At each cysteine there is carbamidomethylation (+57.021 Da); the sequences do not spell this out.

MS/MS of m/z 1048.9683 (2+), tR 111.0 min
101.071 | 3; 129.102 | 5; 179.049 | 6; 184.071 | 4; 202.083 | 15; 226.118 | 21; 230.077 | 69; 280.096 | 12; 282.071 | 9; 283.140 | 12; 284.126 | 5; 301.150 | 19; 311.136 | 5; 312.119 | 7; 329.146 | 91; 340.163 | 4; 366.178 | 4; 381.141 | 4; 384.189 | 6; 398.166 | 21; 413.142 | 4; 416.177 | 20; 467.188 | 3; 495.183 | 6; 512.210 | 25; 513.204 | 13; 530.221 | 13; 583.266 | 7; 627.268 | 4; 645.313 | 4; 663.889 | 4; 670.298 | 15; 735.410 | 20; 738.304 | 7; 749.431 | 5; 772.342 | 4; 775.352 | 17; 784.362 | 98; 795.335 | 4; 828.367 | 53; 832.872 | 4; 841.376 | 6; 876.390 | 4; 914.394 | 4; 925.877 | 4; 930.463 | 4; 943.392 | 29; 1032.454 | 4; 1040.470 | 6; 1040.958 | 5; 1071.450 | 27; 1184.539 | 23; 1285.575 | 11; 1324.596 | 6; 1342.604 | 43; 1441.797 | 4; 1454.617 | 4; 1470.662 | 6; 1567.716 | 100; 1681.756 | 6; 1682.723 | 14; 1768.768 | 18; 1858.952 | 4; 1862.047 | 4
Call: NDVSNPQGTLQDGTSRFTC, probability 99%
Formula: C84H133N27O34S; Calculated mass: 2095.9229 Da; Backbone bonds with an ion: 15 of 18; Order not shown by the fragments: N1-D2, G13-T14, R16-F17
Matched peaks:
y14+	1567.716
y14++	784.362
b3+	329.146
b2+	230.077
y7+	828.367
y12+	1342.604
y8+	943.392
y9+	1071.450
b5-H2O+	512.210
y10+	1184.539
b4-H2O+	398.166
int. PQ	226.118
b4+	416.177
a3+	301.150
y14-H2O++	775.352
a2+	202.083
y5+	670.298
b5+	530.221
int. PQG	283.140
y2+	280.096
y11+	1285.575
b3-NH3+	312.119
b7-NH3+	738.304
y4+	583.266
int. PQGT	384.189
y13+	1470.662
y15+	1681.756
y1+	179.049
y15++	841.376
y12-H2O+	1324.596
b3-H2O+	311.136
b6+	627.268
int. NPQ	340.163
y15-NH3++	832.872
y16-NH3++	876.390
Imm-Q	101.071

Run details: Taxon: Homo sapiens. Conditions of this sample: method: Q Exactive, LC-MS/MS. Method used for fragmentation: HCD.